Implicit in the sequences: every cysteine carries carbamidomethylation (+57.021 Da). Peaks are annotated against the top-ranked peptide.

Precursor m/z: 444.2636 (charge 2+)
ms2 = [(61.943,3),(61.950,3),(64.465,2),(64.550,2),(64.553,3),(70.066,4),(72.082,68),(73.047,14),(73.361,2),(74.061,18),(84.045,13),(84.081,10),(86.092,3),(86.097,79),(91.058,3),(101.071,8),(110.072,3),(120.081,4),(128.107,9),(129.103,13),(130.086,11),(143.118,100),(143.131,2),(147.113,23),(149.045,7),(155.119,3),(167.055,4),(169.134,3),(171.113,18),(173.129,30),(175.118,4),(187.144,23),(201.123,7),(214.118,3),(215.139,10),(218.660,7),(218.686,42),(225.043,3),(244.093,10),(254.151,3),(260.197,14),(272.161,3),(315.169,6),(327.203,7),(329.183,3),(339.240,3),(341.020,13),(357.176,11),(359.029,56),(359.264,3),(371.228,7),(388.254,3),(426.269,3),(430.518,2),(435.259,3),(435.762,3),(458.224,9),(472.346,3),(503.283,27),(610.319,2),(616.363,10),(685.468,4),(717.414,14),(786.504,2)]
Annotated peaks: 147.113 = y(1) | 260.197 = y(2) | 388.254 = y(3) | 503.283 = y(4) | 616.363 = y(5) | 717.414 = y(6) | 171.113 = b(2) | 272.161 = b(3) | 129.103 = y(1)-H2O | 130.086 = y(1)-NH3 | 371.228 = y(3)-NH3 | 254.151 = b(3)-H2O | 610.319 = b(6)-H2O | 143.118 = a(2) | 435.259 = prec-H2O^2+ | 187.144 = int LT-CO | 215.139 = int LT | 244.093 = int DQ | 357.176 = int LDQ | 458.224 = int TLDQ | 74.061 = imm(T) | 84.045 = imm(Q-NH3) | 84.081 = imm(K-NH3) | 86.097 = imm(L/I) | 101.071 = imm(Q) | 435.762 = prec-H2O^2+ 13C
ID: GLTLDQIK [99%]
Molecular formula: C39H70N10O13; Calculated mass: 886.5124 Da; Precursor mass error: +0.3 ppm; Explained intensity: 56%; Cleavages seen: 6 of 7; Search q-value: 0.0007; Source protein: Calcium-transporting ATPase sarcoplasmic/endoplasmic reticulum type (SERCA, P22700); Position in protein: 23-30; Protein's organism: Drosophila melanogaster

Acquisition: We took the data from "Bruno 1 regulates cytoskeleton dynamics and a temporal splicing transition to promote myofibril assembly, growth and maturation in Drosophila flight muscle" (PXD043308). The sample material stems from Drosophila melanogaster. Sample details: material: flight muscle. The proteins underwent trypsin digestion. Instrument and fragmentation method: Q Exactive HF, HCD.